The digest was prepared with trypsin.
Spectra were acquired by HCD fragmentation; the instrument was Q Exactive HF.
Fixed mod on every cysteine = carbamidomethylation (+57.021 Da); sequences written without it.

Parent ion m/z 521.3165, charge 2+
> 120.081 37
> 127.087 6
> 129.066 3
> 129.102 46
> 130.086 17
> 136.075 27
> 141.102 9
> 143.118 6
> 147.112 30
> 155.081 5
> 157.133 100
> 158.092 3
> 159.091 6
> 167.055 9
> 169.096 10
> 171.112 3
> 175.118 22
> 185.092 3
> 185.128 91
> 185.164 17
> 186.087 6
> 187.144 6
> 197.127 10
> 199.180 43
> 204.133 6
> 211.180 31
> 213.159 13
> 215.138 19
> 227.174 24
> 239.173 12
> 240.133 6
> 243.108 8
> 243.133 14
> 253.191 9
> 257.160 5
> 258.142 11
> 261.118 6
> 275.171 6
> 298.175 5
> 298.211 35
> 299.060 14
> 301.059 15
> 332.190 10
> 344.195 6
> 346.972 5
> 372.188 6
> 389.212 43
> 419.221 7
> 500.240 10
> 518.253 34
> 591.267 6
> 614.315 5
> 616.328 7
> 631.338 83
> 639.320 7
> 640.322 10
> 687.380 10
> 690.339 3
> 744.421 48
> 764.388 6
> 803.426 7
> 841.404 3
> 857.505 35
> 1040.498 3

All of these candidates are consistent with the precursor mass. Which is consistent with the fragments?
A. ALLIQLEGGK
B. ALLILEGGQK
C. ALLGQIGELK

B, that is, ALLILEGGQK. Ion matches (b and y): 7 for A, 10 for B and 5 for C.

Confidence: 0.99
Fragment matches: y1-H2O+ at 129.102 | y1-NH3+ at 130.086 | y1+ at 147.112 | a2+ at 157.133 | int. GQ-CO at 158.092 | b2+ at 185.128 | int. GQ at 186.087 | int. LL-CO at 199.180 | int. LE-CO at 215.138 | int. LL at 227.174 | int. GGQ at 243.108 | int. LE at 243.133 | y2-H2O+ at 257.160 | y2-NH3+ at 258.142 | y2+ at 275.171 | b3+ at 298.211 | y3+ at 332.190 | y4-NH3+ at 372.188 | y4+ at 389.212 | y5-H2O+ at 500.240 | y5+ at 518.253 | y6-NH3+ at 614.315 | y6+ at 631.338 | y7+ at 744.421 | y8+ at 857.505